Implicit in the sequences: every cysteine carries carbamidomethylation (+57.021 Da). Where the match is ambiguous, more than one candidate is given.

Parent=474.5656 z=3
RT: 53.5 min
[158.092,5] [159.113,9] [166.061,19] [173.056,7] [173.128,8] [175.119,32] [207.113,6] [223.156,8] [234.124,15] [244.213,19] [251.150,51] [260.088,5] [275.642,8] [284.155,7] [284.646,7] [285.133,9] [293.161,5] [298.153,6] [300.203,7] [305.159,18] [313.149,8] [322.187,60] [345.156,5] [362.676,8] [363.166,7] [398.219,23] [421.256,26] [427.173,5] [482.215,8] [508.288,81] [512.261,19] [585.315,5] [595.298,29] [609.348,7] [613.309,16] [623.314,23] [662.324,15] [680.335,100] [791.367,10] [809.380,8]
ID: IHFNTEGDSVFR [99%]
Mods: none; Theoretical neutral mass: 1420.6735 Da; Precursor mass error: +1.0 ppm; Explained intensity: 80%; Cleavages seen: 10 of 11; Protein match: 90 kDa heat shock protein, putative (EHI_163480, C4M3S9); Taxon: Entamoeba histolytica; Neutral mass: 1420.675 Da; Order not fixed by the main ion series: I1-H2
Interpreted peaks: y1-NH3 (158.092); internal GD (173.056); y1 (175.119); a2 (223.156); b2 (251.150); internal GDS (260.088); internal HF (285.133); b5-H2O++ (298.153); y2-NH3 (305.159); y2 (322.187); b6-H2O++ (362.676); b6-NH3++ (363.166); b3 (398.219); y3 (421.256); y4 (508.288); b4 (512.261); a5 (585.315); b5-H2O (595.298); b5 (613.309); y5 (623.314); y6-H2O (662.324); y6 (680.335); y7-H2O (791.367); y7 (809.380)

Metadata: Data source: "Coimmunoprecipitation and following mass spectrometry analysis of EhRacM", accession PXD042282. The sample derives from Entamoeba histolytica HM-1:IMSS. Sample conditions: strain: HM-1:IMSS; material: trophozoites; genotype: empty vector (pEhEx-HA mock); treatment: DSP crosslinking; medium: BIS medium; extract: anti-HA co-immunoprecipitation eluate. Proteolysis: trypsin. The data come from Orbitrap Fusion Lumos.